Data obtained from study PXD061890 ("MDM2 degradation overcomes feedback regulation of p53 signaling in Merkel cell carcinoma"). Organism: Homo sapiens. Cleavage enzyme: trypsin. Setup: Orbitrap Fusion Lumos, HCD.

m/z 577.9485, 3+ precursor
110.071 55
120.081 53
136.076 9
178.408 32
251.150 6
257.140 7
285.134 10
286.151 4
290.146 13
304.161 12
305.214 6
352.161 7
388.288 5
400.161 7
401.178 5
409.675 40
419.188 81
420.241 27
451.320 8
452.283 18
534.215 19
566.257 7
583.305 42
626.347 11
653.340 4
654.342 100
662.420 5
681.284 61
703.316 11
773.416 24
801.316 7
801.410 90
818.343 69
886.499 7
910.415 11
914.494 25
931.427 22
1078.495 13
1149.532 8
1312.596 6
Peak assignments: 290.146 y2, 419.188 y3, 534.215 y4, 681.284 y5, 818.343 y6, 409.675 y6^2, 931.427 y7, 1078.495 y8, 1149.532 y9, 1312.596 y10, 420.241 b1, 583.305 b2, 654.342 b3, 801.410 b4, 914.494 b5, 401.178 y3-18, 801.316 y6-17, 626.347 a3, 773.416 a4, 886.499 a5, 251.150 internal-IH, 257.140 internal-HF-28, 285.134 internal-HF, 286.151 internal-ER, 400.161 internal-HFD, 110.071 imm. H, 120.081 imm. F, 136.076 imm. Y, 305.214 whole tag
Peptide: (tmtpro)-DYAFIHFDERD
Match probability: 0.99
Close rivals: none
Elemental formula: C73[13C]7H111N17[15N]2O24
Error: +0.7 ppm
Explained intensity: 87%
Bond coverage: 9 of 10
Neutral mass: 1730.824 Da
Residues the ladder does not order: R10-D11